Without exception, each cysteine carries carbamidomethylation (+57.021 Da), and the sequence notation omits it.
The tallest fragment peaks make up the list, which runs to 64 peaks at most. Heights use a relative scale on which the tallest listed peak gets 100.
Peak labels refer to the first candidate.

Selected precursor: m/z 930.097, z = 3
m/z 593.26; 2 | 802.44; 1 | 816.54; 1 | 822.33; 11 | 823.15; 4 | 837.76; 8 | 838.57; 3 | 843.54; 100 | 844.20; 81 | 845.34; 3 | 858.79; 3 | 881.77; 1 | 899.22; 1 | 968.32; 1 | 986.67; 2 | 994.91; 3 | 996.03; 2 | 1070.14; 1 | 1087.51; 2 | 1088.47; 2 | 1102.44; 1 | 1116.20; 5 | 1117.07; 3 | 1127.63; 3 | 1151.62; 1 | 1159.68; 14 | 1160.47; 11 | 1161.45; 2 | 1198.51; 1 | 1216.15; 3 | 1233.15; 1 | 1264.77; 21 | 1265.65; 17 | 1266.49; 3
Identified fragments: 844.20 is y13++, 994.91 is y16++ +QGD, 1087.51 is y17++ +W, 1116.20 is y18++ +G, 1159.68 is y19++ +S, 1216.15 is y20++ +I, 1264.77 is y21++ +P, 843.54 is y21+++
Top candidate: FIPISGWQGDNM[Oxidation]IDKSENM[Oxidation]PWYK
Confidence in the match: very strong, 98%
Monoisotopic mass: 2787.2673 Da
Matched intensity: 72%
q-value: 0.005
Protein match: Elongation factor 1-alpha (Ef-1-alpha) (TCDM_04654, V5DGZ5)
Measured neutral mass: 2787.269 Da
Order not fixed by the main ion series: F1-I2, Q8-D10, N11-K23

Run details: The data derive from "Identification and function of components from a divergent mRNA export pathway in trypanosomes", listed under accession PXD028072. The sample under study is from Trypanosoma cruzi Dm28c. Sample conditions: strain: Dm28c; treatment: pull-down bait TcSub2. The enzyme used for digestion was trypsin. Run on LTQ Orbitrap XL ETD. Low-resolution MS/MS; allow 0.5 m/z on fragment masses.